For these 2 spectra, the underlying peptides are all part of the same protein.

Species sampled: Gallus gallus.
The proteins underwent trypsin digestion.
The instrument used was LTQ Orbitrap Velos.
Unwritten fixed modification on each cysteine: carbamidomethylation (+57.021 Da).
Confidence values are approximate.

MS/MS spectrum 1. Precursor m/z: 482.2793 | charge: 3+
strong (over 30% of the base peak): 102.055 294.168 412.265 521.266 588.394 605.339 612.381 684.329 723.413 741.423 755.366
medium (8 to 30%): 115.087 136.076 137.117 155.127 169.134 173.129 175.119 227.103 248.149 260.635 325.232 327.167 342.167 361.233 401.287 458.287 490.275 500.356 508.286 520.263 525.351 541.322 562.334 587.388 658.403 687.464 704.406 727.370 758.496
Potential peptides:
1. EK(+8)LEPVESLSGIK(+8) 99%
Peak annotations: {"a1": 102.055, "y1-H2O": 137.117, "y1": 155.127, "int. EP": 227.103, "b2-H2O": 248.149, "b5-H2O++": 294.168, "y3": 325.232, "b3-H2O": 361.233, "y4": 412.265, "b4-H2O": 490.275, "b4": 508.286, "y5": 525.351, "b5": 605.339, "y6": 612.381, "b6": 704.406, "y7-H2O": 723.413, "y7": 741.423}

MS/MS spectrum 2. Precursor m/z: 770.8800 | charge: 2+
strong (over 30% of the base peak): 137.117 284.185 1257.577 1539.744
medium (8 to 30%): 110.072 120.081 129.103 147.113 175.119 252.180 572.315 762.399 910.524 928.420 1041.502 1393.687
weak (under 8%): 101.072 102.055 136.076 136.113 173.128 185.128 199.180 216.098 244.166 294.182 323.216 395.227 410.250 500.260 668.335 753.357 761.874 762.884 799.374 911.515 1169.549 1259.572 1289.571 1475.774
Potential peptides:
1. FK(+8)SEIEMEESAPK(+8) 99%
Peak annotations: {"immonium E": 102.055, "immonium F": 120.081, "y1-H2O": 137.117, "y2": 252.180, "b2": 284.185, "y3": 323.216, "y4": 410.250, "b4": 500.260, "y6": 668.335, "precursor-H2O++": 761.874, "y7": 799.374, "y8": 928.420, "y9": 1041.502, "y11": 1257.577, "b11": 1289.571, "y12": 1393.687}

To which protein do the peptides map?
Marker of proliferation Ki-67 (MKI67, A0A8V0XI12).